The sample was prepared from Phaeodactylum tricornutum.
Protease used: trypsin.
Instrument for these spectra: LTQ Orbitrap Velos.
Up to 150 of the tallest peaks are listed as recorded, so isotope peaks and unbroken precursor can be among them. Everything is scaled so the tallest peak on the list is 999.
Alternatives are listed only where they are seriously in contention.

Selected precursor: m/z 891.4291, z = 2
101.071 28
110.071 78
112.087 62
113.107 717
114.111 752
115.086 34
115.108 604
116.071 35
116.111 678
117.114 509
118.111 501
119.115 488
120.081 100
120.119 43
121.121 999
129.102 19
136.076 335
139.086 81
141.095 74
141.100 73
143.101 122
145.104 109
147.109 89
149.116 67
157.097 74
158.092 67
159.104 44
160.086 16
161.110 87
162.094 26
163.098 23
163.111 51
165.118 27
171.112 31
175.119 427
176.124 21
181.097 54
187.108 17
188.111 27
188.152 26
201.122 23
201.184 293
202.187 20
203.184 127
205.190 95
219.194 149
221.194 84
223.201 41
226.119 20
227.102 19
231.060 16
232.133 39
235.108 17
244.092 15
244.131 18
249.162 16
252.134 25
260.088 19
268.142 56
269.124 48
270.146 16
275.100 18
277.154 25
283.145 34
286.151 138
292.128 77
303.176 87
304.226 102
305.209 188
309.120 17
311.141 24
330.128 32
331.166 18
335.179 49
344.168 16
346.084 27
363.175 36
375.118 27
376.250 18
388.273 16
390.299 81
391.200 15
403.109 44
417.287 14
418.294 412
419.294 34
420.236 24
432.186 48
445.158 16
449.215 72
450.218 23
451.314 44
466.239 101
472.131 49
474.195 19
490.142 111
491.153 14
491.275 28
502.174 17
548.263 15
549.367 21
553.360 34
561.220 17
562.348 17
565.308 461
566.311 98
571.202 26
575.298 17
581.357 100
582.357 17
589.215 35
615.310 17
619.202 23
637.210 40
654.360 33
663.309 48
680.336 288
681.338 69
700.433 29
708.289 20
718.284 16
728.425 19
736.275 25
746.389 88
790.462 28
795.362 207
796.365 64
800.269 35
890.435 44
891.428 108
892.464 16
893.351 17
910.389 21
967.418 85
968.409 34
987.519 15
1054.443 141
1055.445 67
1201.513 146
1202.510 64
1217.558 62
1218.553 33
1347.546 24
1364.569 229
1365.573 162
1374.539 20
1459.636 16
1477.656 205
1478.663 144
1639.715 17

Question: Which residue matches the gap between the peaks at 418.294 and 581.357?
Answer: A residue mass of 163.063, that of tyrosine (Y), matches the observed gap of 163.063.

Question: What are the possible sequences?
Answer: (+304.21)-IYFSGDDDVYQR
ID confidence: very high

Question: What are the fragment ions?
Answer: imm. Q = 101.071 | imm. R-NH3 = 112.087 | tag reporter = 113.107 | tag reporter = 114.111 | tag reporter = 115.108 | tag reporter = 116.111 | tag reporter = 117.114 | tag reporter = 118.111 | tag reporter = 119.115 | tag reporter = 120.119 | tag reporter = 121.121 | imm. Y = 136.076 | y1-NH3 = 158.092 | y1 = 175.119 | y1 isotope = 176.124 | int(DD) = 231.060 | int(FS) = 235.108 | int(SGD) = 260.088 | int(YF-CO) = 283.145 | y2-NH3 = 286.151 | int(YQ) = 292.128 | y2 = 303.176 | int(YF) = 311.141 | int(DDV) = 330.128 | a1 = 390.299 | int(VYQ) = 391.200 | int(GDDD) = 403.109 | b1 = 418.294 | b1 isotope = 419.294 | int(DDDV) = 445.158 | y3-NH3 = 449.215 | y3-NH3 isotope = 450.218 | y3 = 466.239 | a2 = 553.360 | y4 = 565.308 | y4 isotope = 566.311 | b2 = 581.357 | b2 isotope = 582.357 | y5-NH3 = 663.309 | y5 = 680.336 | y5 isotope = 681.338 | a3 = 700.433 | b3 = 728.425 | y6 = 795.362 | y6 isotope = 796.365 | p(2+) = 891.428 | y7-NH3 = 893.351 | y7 = 910.389 | y8 = 967.418 | b6 = 987.519 | y9 = 1054.443 | y9 isotope = 1055.445 | y10 = 1201.513 | y10 isotope = 1202.510 | b8 = 1217.558 | b8 isotope = 1218.553 | y11-NH3 = 1347.546 | y11 = 1364.569 | y11 isotope = 1365.573

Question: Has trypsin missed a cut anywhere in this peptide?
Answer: None were missed.

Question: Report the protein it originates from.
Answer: Peptidase M16C associated domain-containing protein (PHATRDRAFT_232, B7FSD7), residues 216 to 227.

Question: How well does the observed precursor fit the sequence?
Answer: From the calculated m/z, 891.4360, an error of -7.8 ppm follows.

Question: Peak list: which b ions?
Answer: b1, b2, b3, b6 and b8.